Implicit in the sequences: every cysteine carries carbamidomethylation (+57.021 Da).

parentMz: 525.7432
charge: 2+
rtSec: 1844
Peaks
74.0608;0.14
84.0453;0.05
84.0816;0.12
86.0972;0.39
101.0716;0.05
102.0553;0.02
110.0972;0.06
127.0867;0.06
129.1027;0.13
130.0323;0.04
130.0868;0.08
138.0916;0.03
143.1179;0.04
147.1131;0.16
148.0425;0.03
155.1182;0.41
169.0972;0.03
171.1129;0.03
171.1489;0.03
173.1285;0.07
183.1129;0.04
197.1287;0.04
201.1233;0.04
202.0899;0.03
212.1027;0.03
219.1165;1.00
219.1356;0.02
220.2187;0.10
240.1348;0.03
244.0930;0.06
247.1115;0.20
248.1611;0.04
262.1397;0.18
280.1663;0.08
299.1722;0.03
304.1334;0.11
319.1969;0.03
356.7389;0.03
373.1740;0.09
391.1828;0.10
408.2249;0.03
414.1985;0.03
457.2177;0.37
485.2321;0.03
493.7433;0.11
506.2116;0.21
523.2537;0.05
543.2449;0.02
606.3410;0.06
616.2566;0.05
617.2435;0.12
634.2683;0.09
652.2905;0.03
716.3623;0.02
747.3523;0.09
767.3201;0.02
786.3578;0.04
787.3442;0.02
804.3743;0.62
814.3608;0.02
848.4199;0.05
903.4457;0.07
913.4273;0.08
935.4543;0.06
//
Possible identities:
  M[Oxidation]VGLQDEDK (0.99)
Molecular formula: C42H71N11O18S
Bonds covered: 8 of 8
Protein's organism: Drosophila melanogaster
Order not shown by the fragments: none
Peak annotations: [(84.0453, "immonium E-18"), (84.0816, "immonium K-17"), (86.0972, "immonium L/I"), (101.0716, "immonium Q"), (102.0553, "immonium E"), (129.1027, "y1-18"), (130.0868, "y1-17"), (143.1179, "internal-GL-28"), (147.1131, "y1"), (171.1129, "internal-GL"), (183.1129, "b2-64"), (219.1165, "a2"), (240.1348, "b3-64"), (244.0930, "internal-QD"), (247.1115, "b2"), (262.1397, "y2"), (299.1722, "internal-GLQ"), (304.1334, "b3"), (373.1740, "y3-18"), (391.1828, "y3"), (414.1985, "internal-GLQD"), (493.7433, "p-64^2"), (506.2116, "y4"), (616.2566, "y5-18"), (617.2435, "y5-17"), (634.2683, "y5"), (747.3523, "y6"), (786.3578, "y7-18"), (787.3442, "y7-17"), (804.3743, "y7"), (903.4457, "y8")]

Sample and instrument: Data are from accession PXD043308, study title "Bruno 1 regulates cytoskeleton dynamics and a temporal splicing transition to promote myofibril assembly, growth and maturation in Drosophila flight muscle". Organism of origin: Drosophila melanogaster. Digested with trypsin. Mass spectrometer Q Exactive HF, fragmentation HCD.